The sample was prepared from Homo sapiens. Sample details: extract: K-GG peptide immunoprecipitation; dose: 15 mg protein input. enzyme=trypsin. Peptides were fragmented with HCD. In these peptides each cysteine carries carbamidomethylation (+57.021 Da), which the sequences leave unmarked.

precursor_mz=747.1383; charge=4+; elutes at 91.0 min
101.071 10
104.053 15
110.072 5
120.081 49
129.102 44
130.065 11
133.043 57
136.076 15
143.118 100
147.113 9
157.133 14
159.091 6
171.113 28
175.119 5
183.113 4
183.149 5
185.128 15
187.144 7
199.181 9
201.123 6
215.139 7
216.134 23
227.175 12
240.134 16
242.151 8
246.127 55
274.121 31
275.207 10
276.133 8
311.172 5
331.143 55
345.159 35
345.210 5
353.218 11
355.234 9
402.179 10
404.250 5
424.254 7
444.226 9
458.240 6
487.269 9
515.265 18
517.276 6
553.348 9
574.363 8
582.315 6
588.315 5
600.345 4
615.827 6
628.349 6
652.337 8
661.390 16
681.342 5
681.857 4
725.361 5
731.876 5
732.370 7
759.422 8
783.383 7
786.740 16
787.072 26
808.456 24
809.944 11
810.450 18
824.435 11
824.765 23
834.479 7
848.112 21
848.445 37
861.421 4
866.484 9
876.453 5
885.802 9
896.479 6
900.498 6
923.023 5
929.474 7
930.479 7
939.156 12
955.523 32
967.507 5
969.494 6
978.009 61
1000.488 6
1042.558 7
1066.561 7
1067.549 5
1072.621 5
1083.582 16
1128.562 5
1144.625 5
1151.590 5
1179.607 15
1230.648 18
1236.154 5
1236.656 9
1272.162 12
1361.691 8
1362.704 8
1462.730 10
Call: GICIALGMSKPPANITMFQFFSGIEKK - 99%
Calculated mass: 2984.5326 Da | Intensity explained: 77% | Organism: Homo sapiens
Fragment assignments: 147.11 [y1] | 275.21 [y2] | 404.25 [y3] | 574.36 [y5] | 661.39 [y6] | 808.46 [y7] | 955.52 [y8] | 1083.58 [y9] | 1230.65 [y10] | 615.83 [y10^2] | 1361.69 [y11] | 681.34 [y11^2] | 1462.73 [y12] | 731.88 [y12^2] | 929.47 [y16^2] | 978.01 [y17^2] | 652.34 [y17^3] | 1179.61 [y21^2] | 786.74 [y21^3] | 1236.15 [y22^2] | 824.44 [y22^3] | 848.11 [y23^3] | 885.80 [y24^3] | 939.16 [y25^3] | 171.11 [b2] | 331.14 [b3] | 444.23 [b4] | 515.27 [b5] | 628.35 [b6] | 129.10 [y1-H2O] | 1066.56 [y9-NH3] | 969.49 [y17-NH3^2] | 143.12 [a2] | 487.27 [a5] | 157.13 [int. IA-CO] | 185.13 [int. IA] | 187.14 [int. IT-CO] | 215.14 [int. IT] | 216.13 [int. SK] | 242.15 [int. ALG] | 246.13 [int. IC-CO] | 274.12 [int. IC] | 276.13 [int. FQ] | 345.16 [int. CIA] | 355.23 [int. IALG] | 458.24 [int. ICIA] | 101.07 [immonium Q] | 104.05 [immonium M] | 120.08 [immonium F] | 133.04 [immonium C(cam)] | 787.07 [y21^3+i] | 824.77 [y22^3+i] | 848.45 [y23^3+i] | 1236.66 [y22^2+i] | 1362.70 [y11+i]